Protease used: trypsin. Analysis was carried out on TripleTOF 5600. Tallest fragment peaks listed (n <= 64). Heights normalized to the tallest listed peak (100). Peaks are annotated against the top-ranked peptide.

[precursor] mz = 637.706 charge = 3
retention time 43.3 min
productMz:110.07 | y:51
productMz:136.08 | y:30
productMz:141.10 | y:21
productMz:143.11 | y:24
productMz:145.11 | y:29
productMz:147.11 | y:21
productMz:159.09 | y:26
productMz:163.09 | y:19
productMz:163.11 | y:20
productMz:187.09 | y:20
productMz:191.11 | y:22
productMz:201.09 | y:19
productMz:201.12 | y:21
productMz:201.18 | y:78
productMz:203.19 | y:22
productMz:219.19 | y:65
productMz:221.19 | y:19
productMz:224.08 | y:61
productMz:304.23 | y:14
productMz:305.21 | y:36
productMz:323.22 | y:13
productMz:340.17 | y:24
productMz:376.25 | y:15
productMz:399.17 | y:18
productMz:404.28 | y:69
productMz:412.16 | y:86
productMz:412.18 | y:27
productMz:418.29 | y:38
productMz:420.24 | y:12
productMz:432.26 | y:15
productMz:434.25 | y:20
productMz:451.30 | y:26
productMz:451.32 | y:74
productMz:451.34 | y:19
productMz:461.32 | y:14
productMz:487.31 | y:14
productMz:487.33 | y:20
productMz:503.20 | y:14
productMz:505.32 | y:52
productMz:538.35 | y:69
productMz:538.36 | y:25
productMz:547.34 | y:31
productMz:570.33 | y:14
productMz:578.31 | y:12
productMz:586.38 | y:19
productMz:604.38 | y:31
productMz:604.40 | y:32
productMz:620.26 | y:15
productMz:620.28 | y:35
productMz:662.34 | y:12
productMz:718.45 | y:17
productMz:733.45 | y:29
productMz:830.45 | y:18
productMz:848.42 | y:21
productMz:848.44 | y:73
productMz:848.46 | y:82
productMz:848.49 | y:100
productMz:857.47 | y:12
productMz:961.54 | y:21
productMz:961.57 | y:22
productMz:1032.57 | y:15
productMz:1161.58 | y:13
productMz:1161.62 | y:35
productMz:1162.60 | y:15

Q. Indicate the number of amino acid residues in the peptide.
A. 12 residues in total.

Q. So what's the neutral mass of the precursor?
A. That works out to 1910.096 Da: (m/z − 1.00728) × 3.

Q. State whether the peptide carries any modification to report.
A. Yes, the peptide is modified: an iTRAQ 8-plex tag on the N-terminus and an iTRAQ 8-plex tag on K12.

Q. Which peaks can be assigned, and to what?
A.
- tag ion, 305.21
- b1, 404.28
- y1, 451.32
- b2-H2O, 487.31
- b2, 505.32
- y2, 538.35
- b3-H2O, 586.38
- b3, 604.40
- b4, 733.45
- b5-H2O, 830.45
- b5, 848.46
- b6, 961.54
- b7, 1032.57
- b8, 1161.62

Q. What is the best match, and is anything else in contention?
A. (+304.21)-VTVEDIAEIVSK(+304.21), almost certain